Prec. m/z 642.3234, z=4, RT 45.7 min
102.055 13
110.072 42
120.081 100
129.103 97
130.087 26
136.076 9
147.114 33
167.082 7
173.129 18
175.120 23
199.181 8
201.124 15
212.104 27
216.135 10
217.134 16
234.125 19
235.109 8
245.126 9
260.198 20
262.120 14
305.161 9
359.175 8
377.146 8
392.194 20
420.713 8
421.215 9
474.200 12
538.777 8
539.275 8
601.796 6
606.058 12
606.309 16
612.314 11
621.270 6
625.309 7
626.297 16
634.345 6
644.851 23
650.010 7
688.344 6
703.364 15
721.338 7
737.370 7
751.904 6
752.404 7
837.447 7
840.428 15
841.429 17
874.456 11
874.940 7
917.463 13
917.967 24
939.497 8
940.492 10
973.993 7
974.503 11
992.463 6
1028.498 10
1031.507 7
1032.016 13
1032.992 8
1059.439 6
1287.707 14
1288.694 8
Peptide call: FPNFDLSDESKPLHVHAENELK - 0.90
Modified residues: none | Molecular formula: C115H172N30O37 | Precursor mass error: +5.7 ppm | Cleavages seen: 9 of 21 | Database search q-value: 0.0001 | Taxon: Saccharomyces cerevisiae | Residues whose order the peaks leave open: F1-P2, F4-D5, L6-L13, A17-E20
Peaks accounted for: 102.055 is imm. E | 110.072 is imm. H | 120.081 is imm. F | 129.103 is y1-H2O | 130.087 is y1-NH3 | 147.114 is y1 | 217.134 is a2 | 245.126 is b2 | 260.198 is y2 | 359.175 is b3 | 377.146 is int(NFD) | 420.713 is y7²⁺ | 474.200 is int(PNFD) | 538.777 is y9²⁺ | 539.275 is y9²⁺ M+1 | 621.270 is b5 | 703.364 is y6 | 840.428 is y7 | 939.497 is y8

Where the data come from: The sample comes from Saccharomyces cerevisiae. Recorded for this sample: material: mitochondria; genotype: fmp40 deletion; method: Orbitrap Exploris 480, DDA positive mode. Digest: trypsin. Fragmentation mode: HCD.